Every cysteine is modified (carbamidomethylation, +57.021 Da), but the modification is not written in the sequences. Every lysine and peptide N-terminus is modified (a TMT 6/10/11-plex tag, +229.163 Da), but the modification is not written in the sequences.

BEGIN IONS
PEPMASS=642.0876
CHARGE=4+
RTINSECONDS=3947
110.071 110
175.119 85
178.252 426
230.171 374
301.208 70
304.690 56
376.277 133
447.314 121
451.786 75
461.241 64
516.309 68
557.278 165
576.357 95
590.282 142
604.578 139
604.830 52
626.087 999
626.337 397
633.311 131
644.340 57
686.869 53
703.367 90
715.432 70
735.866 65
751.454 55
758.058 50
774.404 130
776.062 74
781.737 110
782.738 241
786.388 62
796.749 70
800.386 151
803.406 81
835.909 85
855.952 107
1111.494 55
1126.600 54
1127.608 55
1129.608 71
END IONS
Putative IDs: {"ACELAAQRM[+15.9949]EEEAVREAK": "99%"}
Mods: oxidation on M9
Matched intensity: 53%
Cleavages seen: 11 of 17
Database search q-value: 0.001
Protein's organism: Desulfitobacterium hafniense
Observed mass: 2564.321 Da
Order taken from the database: A6-R8, M9-E11, A13-R15
Labelled peaks: 230.171 whole tag, 301.208 b1, 376.277 y1, 447.314 y2, 451.786 y6++, 461.241 b2, 516.309 y7++, 576.357 y3, 590.282 b3, 626.087 precursor-CH4SO++++, 626.337 precursor-CH4SO++++ 13C, 703.367 b4, 715.432 y4-NH3, 774.404 b5, 1129.608 b8

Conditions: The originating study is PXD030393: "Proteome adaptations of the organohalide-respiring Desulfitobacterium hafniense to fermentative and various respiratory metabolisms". The biological material was derived from Desulfitobacterium hafniense DCB-2. Conditions of this sample: strain: DCB-2; material: cells; extract: OFF-Gel peptide fraction; fraction: 02. The digesting enzyme was trypsin. Setup: Orbitrap Fusion Lumos, HCD.